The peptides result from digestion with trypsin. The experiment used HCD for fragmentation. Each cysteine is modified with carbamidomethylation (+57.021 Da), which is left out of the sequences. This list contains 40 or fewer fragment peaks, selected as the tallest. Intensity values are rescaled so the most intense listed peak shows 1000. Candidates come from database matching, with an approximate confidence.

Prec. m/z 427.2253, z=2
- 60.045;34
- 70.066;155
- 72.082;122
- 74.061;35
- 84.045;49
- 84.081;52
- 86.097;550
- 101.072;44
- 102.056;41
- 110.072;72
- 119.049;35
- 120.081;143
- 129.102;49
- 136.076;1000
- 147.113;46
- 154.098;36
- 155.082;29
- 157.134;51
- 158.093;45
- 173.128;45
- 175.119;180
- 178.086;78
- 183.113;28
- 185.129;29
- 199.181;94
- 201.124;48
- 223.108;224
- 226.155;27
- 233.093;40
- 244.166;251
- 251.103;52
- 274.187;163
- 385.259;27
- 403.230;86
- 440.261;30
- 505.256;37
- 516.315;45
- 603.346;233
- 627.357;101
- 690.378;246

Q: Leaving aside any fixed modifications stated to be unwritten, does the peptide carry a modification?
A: Nope.

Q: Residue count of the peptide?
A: Its length is 7 residues.

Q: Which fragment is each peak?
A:
| m/z | ion |
|---|---|
| 136.076 | Y immonium |
| 86.097 | L/I immonium |
| 690.378 | y6 |
| 603.346 | y5 |
| 223.108 | a2 |
| 175.119 | y1 |
| 274.187 | y2 |
| 72.082 | V immonium |
| 403.230 | y3 |
| 251.103 | b2 |
| 84.045 | E-H2O immonium |
| 201.124 | int(SI) |
| 173.128 | int(SI-CO) |
| 158.093 | y1-NH3 |
| 516.315 | y4 |
| 102.056 | E immonium |
| 233.093 | b2-H2O |
| 60.045 | S immonium |
| 183.113 | int(SI-H2O) |

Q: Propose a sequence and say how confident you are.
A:
1. YSSIEVR | high

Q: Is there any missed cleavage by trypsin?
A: Missed sites: 0.